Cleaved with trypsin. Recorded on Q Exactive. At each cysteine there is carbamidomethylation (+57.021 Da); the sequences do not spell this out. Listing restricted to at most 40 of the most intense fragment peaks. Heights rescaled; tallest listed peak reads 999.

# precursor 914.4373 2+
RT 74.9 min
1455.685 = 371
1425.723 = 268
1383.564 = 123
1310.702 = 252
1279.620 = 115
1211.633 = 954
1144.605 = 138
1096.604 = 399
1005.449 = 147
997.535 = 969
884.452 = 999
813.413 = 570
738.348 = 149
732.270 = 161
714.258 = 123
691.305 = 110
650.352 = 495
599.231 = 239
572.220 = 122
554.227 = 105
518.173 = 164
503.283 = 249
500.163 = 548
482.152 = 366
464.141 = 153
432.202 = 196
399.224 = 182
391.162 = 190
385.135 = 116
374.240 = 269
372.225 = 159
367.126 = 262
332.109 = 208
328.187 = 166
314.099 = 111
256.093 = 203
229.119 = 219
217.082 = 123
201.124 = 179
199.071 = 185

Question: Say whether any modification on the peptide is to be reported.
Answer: No modifications to list.

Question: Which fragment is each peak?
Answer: 374.240 is y3 +NIK, 503.283 is y4 +E, 650.352 is y5 +F, 813.413 is y6 +Y, 884.452 is y7 +A, 997.535 is y8 +I, 1096.604 is y9 +V, 1211.633 is y10 +D, 1310.702 is y11 +V, 1425.723 is y12 +D, 518.173 is b5, 732.270 is b7 +VD, 256.093 is b3-18, 385.135 is b4-18, 500.163 is b5-18, 599.231 is b6-18, 714.258 is b7-18, 199.071 is int. SE-18, 217.082 is int. SE, 314.099 is int. SED-18, 328.187 is int. DVI, 332.109 is int. SED, 391.162 is int. FEN, 399.224 is int. DVIA, 554.227 is int. YFEN

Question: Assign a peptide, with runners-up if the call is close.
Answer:
1) EGSEDVDVIAYFENIK 98%

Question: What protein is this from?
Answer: Restriction endonuclease type IV Mrr domain-containing protein (TPHV1_130022, A0A0B7GQX1, Treponema phagedenis), residues 278 to 293.